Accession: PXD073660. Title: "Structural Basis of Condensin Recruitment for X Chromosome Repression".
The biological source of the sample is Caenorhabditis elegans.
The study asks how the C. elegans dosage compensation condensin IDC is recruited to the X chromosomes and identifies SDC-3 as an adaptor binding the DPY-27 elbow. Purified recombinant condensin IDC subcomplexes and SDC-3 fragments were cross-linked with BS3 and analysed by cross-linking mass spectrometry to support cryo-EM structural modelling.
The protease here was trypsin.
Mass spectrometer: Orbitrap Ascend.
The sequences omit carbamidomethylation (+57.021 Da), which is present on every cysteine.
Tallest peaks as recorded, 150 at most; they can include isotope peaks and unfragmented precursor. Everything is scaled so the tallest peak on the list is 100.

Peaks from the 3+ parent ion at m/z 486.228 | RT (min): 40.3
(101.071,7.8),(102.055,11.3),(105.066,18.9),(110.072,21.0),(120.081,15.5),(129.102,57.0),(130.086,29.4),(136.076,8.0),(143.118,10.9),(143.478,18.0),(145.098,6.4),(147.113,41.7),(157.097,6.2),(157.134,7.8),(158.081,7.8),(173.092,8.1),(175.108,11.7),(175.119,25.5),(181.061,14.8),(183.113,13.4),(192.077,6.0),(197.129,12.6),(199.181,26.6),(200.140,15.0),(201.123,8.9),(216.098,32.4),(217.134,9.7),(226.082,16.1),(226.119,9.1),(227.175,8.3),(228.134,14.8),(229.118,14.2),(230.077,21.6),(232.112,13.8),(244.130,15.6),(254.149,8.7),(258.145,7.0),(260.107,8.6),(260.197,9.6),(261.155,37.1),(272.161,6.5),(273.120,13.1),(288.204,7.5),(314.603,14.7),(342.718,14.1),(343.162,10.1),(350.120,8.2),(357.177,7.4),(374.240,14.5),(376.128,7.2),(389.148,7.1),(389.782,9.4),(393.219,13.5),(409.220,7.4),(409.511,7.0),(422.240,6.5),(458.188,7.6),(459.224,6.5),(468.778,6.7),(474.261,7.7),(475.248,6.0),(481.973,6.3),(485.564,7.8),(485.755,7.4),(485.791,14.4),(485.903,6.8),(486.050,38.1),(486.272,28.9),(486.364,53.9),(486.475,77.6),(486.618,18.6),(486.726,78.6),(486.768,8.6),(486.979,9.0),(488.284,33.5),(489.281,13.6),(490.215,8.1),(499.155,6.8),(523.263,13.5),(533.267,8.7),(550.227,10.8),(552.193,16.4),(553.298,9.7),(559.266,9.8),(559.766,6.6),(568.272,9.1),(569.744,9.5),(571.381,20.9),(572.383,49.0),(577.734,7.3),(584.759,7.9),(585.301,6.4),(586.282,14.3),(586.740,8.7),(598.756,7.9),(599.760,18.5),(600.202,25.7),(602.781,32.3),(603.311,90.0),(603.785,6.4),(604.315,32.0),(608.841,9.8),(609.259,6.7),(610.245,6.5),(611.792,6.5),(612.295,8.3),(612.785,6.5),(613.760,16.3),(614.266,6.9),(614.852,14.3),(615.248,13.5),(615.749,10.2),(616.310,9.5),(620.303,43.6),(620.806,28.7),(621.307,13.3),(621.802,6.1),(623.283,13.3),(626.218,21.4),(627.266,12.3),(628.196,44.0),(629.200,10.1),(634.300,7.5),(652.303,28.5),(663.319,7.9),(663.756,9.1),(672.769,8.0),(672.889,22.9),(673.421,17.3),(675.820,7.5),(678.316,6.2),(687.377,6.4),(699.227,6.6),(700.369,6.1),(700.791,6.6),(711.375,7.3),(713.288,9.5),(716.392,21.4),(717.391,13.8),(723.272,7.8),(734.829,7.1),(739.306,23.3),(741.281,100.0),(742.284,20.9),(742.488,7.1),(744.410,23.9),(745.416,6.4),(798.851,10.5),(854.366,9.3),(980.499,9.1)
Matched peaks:
* 147.113 = y1 +K
* 261.155 = y2 +N
* 374.240 = y3 +I
* 488.284 = y4 +N
* 603.311 = y5 +D
* 716.392 = y6 +I
* 216.098 = b2 +SQ
* 376.128 = b3 +C
* 628.196 = b5 +VE(+23.96)
* 741.281 = b6 +L
* 854.366 = b7 +I
* 129.102 = y1-H2O
* 130.086 = y1-NH3
* 244.130 = y2-NH3
* 585.301 = y5-H2O
* 586.282 = y5-NH3
* 612.785 = y10-NH3++
* 723.272 = b6-H2O
* 600.202 = a5
* 713.288 = a6
* 343.162 = int. IDN
* 101.071 = imm. Q
* 604.315 = y5 iso1
* 629.200 = b5 iso1
* 717.391 = y6 iso1
* 742.284 = b6 iso1
Shortlist:
#1 SQCVELIDNINK plus an aluminium ion in place of three protons (+23.958 Da), site not determined [0.90]
From protein: Condensin complex subunit 1 (dpy-28, Q9U2M1); Position in protein: 1393-1404; Neutral mass: 1455.662 Da